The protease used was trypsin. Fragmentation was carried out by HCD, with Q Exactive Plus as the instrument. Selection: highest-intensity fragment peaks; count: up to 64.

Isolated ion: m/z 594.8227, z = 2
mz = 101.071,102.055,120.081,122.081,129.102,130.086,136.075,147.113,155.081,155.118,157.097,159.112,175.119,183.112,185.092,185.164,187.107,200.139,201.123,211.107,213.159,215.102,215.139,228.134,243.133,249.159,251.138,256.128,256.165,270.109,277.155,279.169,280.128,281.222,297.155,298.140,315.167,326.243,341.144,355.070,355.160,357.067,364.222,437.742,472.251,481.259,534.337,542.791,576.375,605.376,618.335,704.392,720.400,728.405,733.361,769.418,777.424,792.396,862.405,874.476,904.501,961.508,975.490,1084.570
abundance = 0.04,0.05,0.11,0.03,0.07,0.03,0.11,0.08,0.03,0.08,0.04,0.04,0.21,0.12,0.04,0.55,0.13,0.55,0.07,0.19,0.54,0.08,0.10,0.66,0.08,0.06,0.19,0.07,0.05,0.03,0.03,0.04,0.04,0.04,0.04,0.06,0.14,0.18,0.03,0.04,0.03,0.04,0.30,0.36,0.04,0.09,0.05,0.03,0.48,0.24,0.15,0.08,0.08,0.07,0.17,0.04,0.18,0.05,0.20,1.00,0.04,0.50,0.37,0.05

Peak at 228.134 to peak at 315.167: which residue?
For a gap of 87.033, the match is serine (S), with residue mass 87.032.

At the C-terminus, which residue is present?
Arginine [R].

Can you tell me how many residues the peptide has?
Number of residues: 11.

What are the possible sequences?
NLSPGDAFVIR
Chance of being right: 99%

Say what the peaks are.
175.119: y1
534.337: y4
605.376: y5
720.400: y6
777.424: y7
874.476: y8
437.742: y8^2
961.508: y9
481.259: y9^2
228.134: b2
315.167: b3
472.251: y9-H2O^2
211.107: b2-NH3
297.155: b3-H2O
298.140: b3-NH3
200.139: a2
155.081: internal PG
157.097: internal SP-CO
183.112: internal LS-H2O
185.092: internal SP
185.164: internal VI-CO
201.123: internal LS
213.159: internal VI
270.109: internal PGD
341.144: internal PGDA
120.081: imm. F

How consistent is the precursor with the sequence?
Theory gives m/z 594.8222; the error is then +0.8 ppm.

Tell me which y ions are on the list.
y1, y4, y5, y6, y7, y8 and y9.

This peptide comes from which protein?
carbonic anhydrase (AXG93_2018s1610, A0A176WDK8), residues 102 to 112 (other genes whose proteins hold it: 1).

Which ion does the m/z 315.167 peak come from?
m/z: 315.167 | Ion: b3 | Description: the first 3 residues (NLS), charge 1+